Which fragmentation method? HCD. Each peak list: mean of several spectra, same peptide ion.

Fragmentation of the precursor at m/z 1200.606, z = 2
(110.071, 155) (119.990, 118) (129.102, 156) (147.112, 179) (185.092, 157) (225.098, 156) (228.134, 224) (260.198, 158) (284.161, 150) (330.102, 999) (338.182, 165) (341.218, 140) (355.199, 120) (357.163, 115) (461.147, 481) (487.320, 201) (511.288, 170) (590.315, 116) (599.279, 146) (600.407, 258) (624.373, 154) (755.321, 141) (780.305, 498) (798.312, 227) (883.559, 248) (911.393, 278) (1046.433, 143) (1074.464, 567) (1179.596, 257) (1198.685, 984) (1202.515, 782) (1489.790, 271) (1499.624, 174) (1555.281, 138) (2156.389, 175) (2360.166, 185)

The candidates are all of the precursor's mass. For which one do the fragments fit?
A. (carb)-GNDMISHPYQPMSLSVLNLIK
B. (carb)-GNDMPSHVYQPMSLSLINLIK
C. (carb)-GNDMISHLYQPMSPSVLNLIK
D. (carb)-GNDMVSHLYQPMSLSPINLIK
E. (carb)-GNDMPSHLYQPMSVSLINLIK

Best fit: C
How many b and y ions match? 7 for A, 6 for B, 13 for C, 6 for D and 6 for E.

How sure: secure
Explained peaks: 110.071 imm. H; 129.102 y1-18; 147.112 y1; 185.092 internal SP; 225.098 internal SH; 228.134 internal LN; 260.198 y2; 284.161 internal PSV; 330.102 b3; 338.182 internal ISH; 341.218 internal LNL; 357.163 internal QPM; 461.147 b4; 487.320 y4; 511.288 internal PSVLN; 599.279 internal PMSPSV; 600.407 y5; 624.373 internal PSVLNL; 780.305 b7-18; 798.312 b7; 883.559 y8; 911.393 b8; 1074.464 b9; 1198.685 y11; 1202.515 b10; 1489.790 y13; 1499.624 b13-18